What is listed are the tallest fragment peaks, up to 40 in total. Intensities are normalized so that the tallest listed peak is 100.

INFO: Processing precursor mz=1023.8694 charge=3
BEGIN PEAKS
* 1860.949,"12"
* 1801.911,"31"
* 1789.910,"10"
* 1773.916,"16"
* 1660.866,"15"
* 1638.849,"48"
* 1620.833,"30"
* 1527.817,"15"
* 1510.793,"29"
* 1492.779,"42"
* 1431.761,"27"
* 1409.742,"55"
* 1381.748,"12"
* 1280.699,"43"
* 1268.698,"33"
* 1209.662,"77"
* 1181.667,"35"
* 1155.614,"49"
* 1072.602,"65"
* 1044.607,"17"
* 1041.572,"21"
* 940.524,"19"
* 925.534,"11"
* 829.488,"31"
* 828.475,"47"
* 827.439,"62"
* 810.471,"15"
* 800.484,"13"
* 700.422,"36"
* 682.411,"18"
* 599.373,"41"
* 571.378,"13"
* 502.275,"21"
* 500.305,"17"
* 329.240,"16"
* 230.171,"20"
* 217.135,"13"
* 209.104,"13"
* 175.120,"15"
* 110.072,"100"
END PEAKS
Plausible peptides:
1) [+229.1629]-VNGVTQPFHAETQYINTIPVEQQAR (0.99)
Modifications: a TMT 6/10/11-plex tag on the N-terminus; Calculated monoisotopic mass: 3068.5882 Da; Precursor error: -0.6 ppm; Backbone bonds with an ion: 19 of 24; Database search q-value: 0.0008; Precursor neutral mass: 3068.586 Da
Explained peaks:
110.072  H immonium
175.120  y1
209.104  HA internal
230.171  intact tag
329.240  b1
500.305  b3
502.275  y4
571.378  a4
599.373  b4
682.411  b5-H2O
700.422  b5
800.484  a6
810.471  b6-H2O
827.439  y7
828.475  b6
925.534  b7
940.524  y8
1041.572  y9
1044.607  a8
1072.602  b8
1155.614  y10
1181.667  a9
1209.662  b9
1268.698  y11
1280.699  b10
1381.748  a11
1409.742  b11
1431.761  y12
1492.779  b12-H2O
1510.793  b12
1620.833  b13-H2O
1638.849  b13
1660.866  y14
1773.916  a14
1789.910  y15
1801.911  b14
1860.949  y16

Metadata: Organism(s): Cupriavidus necator H16. Sample details: strain: H16; material: cells. Peptides were generated by digestion with trypsin. The data come from Q Exactive. Fragment peaks have been charge-reduced to 1+ wherever their charge could be determined.